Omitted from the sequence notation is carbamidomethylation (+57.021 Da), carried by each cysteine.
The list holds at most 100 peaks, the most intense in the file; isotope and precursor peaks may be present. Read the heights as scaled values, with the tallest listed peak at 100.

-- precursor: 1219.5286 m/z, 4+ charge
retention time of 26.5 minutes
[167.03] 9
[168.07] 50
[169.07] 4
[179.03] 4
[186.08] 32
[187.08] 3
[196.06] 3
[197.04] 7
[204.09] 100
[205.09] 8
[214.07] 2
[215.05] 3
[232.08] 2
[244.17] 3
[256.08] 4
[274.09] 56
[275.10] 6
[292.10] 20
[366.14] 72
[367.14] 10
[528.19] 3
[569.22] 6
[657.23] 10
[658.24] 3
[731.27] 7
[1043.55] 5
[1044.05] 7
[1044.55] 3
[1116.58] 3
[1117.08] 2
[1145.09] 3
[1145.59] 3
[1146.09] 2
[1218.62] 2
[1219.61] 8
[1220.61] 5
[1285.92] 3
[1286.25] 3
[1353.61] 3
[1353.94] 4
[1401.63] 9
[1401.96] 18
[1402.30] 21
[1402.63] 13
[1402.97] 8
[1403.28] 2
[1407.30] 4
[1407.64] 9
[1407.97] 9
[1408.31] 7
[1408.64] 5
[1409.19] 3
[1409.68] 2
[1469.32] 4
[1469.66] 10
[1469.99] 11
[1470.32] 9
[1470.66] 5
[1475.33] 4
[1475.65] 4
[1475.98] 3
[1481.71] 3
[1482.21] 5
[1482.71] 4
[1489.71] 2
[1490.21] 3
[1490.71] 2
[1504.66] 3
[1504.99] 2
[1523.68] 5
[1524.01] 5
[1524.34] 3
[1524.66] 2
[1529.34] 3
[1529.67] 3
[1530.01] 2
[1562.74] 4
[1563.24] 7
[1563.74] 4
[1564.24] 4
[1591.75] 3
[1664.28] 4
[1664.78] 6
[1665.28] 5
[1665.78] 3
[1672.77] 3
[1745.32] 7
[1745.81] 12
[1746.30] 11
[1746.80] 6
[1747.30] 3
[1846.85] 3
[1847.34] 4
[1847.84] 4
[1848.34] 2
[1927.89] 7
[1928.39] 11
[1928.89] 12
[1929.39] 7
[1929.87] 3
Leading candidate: unassigned

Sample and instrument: The peptides result from digestion with trypsin. Method used for fragmentation: HCD.